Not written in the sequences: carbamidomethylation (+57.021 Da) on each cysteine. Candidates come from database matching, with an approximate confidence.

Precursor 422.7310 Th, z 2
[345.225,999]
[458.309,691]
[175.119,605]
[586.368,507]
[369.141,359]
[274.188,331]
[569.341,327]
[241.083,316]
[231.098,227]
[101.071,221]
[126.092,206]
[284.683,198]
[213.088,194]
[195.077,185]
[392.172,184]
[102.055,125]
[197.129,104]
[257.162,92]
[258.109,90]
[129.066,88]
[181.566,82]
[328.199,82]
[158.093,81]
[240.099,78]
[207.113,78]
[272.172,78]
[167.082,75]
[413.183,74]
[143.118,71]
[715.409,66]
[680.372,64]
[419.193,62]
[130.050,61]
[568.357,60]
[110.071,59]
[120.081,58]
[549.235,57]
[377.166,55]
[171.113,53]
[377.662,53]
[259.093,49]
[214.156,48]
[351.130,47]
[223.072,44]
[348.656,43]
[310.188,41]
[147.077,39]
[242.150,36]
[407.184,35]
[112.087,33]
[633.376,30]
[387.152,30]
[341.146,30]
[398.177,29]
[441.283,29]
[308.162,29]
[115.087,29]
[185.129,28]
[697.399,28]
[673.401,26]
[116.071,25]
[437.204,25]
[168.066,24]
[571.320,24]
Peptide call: EEQLAVR
P(correct): 0.99
Molecular formula: C35H61N11O13
Error: +2.9 ppm
Matched intensity: 68%
Bonds covered: 6 of 6
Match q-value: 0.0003
Source protein: C-22 sterol desaturase ERG5 (ERG5, P54781)
Organism: Saccharomyces cerevisiae
Precursor neutral mass: 843.447 Da
Assigned peaks: 101.07 -> Imm-Q, 102.06 -> a1, 112.09 -> Imm-R-NH3, 143.12 -> int AV-CO, 158.09 -> y1-NH3, 171.11 -> int AV, 175.12 -> y1, 185.13 -> int LA, 214.16 -> int QL-CO, 231.10 -> a2, 240.10 -> int EQ-H2O, 241.08 -> b2-H2O, 242.15 -> int QL, 257.16 -> y2-NH3, 258.11 -> int EQ, 259.09 -> b2, 274.19 -> y2, 328.20 -> y3-NH3, 345.23 -> y3, 369.14 -> b3-H2O, 387.15 -> b3, 441.28 -> y4-NH3, 458.31 -> y4, 569.34 -> y5-NH3, 586.37 -> y5, 697.40 -> y6-H2O, 715.41 -> y6

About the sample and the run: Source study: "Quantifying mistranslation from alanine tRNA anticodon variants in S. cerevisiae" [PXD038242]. Species of origin: Saccharomyces cerevisiae. Experimental condition: material: cells; medium: medium lacking leucine and uracil. Cleaved with trypsin. Mass spectrometer: Orbitrap Eclipse. Fragmentation method: HCD.